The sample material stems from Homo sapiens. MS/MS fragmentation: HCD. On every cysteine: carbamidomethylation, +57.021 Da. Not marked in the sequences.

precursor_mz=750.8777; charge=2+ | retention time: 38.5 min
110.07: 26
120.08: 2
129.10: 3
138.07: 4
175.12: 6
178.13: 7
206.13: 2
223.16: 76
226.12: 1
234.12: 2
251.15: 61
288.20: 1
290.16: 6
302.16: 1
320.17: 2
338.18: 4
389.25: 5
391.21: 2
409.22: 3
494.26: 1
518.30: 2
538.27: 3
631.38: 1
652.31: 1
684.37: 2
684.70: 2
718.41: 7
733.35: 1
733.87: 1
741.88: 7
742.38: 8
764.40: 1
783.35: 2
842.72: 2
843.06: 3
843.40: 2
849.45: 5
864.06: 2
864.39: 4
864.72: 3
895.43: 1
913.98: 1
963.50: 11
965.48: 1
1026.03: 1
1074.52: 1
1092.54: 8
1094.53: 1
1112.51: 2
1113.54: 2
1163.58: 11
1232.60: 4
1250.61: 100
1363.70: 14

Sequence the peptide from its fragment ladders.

The precursor at m/z 750.8777, charge 2+, has a neutral mass of 1499.741 Da.

y ions, from the C-terminus, starting at water plus a proton (19.018):
y1 175.12: +156.10 = R
y2 288.20: +113.08 = L/I
y3 389.25: +101.05 = T
y4 518.30: +129.05 = E
y5 631.38: +113.08 = L/I
y6 718.41: +87.03 = S
y7 849.45: +131.04 = M
y8 963.50: +114.05 = N
y9 1092.54: +129.04 = E
y10 1163.58: +71.04 = A
y11 1250.61: +87.03 = S
y12 1363.70: +113.09 = L/I
Last y ion to whole peptide (MH+): 137.05 = H

b series, N-terminal end first, starting from the mass of a proton (1.007):
b2 251.15: +250.14 = a gap that could be H + L/I
b3 338.18: +87.03 = S
b4 409.22: +71.04 = A
b5 538.27: +129.05 = E
b6 652.31: +114.04 = N
b7 783.35: +131.04 = M
b? 1112.51: +329.16 = a stretch of undetermined residues
Beyond the last b ion, up to the whole peptide (MH+, less water): 370.23 = a stretch of undetermined residues

HISAENMSLETLR is the matched peptide, and its calculated mass is 1499.740 Da. These steps cannot tell L from I.

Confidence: very high
Labelled peaks: 110.07 Imm-H | 175.12 y(1) | 223.16 a(2) | 251.15 b(2) | 288.20 y(2) | 320.17 b(3)-H2O | 338.18 b(3) | 389.25 y(3) | 391.21 b(4)-H2O | 409.22 b(4) | 518.30 y(4) | 538.27 b(5) | 631.38 y(5) | 652.31 b(6) | 718.41 y(6) | 741.88 prec-H2O++ | 742.38 prec-H2O++ isotope | 783.35 b(7) | 849.45 y(7) | 963.50 y(8) | 1074.52 y(9)-H2O | 1092.54 y(9) | 1112.51 b(10) | 1163.58 y(10) | 1232.60 y(11)-H2O | 1250.61 y(11) | 1363.70 y(12)